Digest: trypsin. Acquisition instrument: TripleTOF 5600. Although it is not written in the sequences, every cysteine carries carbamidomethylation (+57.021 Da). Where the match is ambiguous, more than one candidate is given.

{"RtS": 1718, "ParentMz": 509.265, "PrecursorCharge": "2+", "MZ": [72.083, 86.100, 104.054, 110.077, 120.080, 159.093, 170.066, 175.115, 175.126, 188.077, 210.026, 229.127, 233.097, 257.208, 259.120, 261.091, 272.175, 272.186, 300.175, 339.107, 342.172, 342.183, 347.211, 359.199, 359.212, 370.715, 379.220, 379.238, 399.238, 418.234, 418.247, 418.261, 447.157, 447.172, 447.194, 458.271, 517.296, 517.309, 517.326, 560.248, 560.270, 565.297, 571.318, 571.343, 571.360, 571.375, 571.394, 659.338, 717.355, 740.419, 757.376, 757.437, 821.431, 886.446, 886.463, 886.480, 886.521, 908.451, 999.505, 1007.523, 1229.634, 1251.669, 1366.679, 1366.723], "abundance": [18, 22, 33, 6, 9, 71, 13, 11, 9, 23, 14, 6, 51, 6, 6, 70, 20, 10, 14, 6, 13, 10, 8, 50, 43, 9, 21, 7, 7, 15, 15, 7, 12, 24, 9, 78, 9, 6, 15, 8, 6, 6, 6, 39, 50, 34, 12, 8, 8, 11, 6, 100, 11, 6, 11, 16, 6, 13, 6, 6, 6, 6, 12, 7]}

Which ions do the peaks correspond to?
immonium V at 72.083, immonium M at 104.054, immonium W at 159.093, a2 at 233.097, b2 at 261.091, y3-NH3 at 342.172, y3 at 359.199, y6-NH3^2 at 370.715, y6^2 at 379.220, int. WIV at 399.238, b3 at 447.172, y4 at 458.271, b4 at 560.248, y5 at 571.360, y6-NH3 at 740.419, y6 at 757.437, y7 at 886.480

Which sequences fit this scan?
MEWIVPSR 0.99